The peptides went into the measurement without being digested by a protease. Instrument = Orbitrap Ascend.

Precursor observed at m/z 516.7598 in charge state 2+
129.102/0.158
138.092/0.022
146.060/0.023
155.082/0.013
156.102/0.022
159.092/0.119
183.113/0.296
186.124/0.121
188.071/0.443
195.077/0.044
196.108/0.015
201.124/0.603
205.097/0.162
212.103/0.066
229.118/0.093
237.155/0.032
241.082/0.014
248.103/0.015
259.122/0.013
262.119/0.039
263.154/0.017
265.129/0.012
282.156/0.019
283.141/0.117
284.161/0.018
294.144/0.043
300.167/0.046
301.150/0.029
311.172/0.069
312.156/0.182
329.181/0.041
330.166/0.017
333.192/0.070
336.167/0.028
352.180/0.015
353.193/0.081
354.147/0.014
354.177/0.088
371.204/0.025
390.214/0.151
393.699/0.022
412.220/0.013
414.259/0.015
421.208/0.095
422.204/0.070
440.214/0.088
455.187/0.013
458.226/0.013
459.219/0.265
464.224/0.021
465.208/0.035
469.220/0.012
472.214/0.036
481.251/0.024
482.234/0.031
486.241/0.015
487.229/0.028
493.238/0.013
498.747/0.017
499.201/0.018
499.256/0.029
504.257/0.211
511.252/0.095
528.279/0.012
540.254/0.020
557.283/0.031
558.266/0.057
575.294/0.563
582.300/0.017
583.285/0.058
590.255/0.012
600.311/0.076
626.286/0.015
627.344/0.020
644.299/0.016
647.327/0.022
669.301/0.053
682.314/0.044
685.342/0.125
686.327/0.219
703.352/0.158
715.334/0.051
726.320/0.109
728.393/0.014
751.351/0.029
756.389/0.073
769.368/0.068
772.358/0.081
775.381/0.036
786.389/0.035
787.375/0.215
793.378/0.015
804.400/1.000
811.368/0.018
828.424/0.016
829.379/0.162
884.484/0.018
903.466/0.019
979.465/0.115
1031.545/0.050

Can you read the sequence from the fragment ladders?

The precursor at m/z 516.7598 with charge 2+ has a neutral mass of 1031.505 Da.

The y series goes from the C-terminus, and its starting value is water plus a proton (19.018):
y1 205.097: +186.079 = W
y2 333.192: +128.095 = K
y3 390.214: +57.022 = G
y4 504.257: +114.043 = N
y5 575.294: +71.037 = A
y6 703.352: +128.058 = Q
y7 804.400: +101.048 = T
y8 903.466: +99.066 = V
What is left from the last y ion to MH+: 129.05 = E

b series (read from the N-terminus; start 1.007, a proton):
b2 229.118: +228.111 = a gap, perhaps D + L/I, or E + V, or M + P
b3 330.166: +101.048 = T
b4 458.226: +128.060 = Q
b(n) 828.424: +370.198 = an unread stretch
MH+ - H2O - last b ion: 186.08 = W

Sequence matched: EVTQANGKW (theoretical mass 1031.504 Da).

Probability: 99%
Peaks accounted for:
205.097: y1 +W
333.192: y2 +K
390.214: y3 +G
504.257: y4 +N
575.294: y5 +A
703.352: y6 +Q
352.180: y6^2+
804.400: y7 +T
903.466: y8 +V
229.118: b2 +EV
330.166: b3 +T
458.226: b4 +Q
828.424: b8
487.229: y4-NH3
558.266: y5-NH3
686.327: y6-NH3
786.389: y7-H2O
787.375: y7-NH3
393.699: y7-H2O^2+
312.156: b3-H2O
440.214: b4-H2O
511.252: b5-H2O
682.314: b7-H2O
201.124: a2
186.124: int. GK
283.141: int. TQA-H2O
300.167: int. NGK
301.150: int. TQA
311.172: int. VTQ-H2O
329.181: int. VTQ
371.204: int. ANGK
159.092: immonium W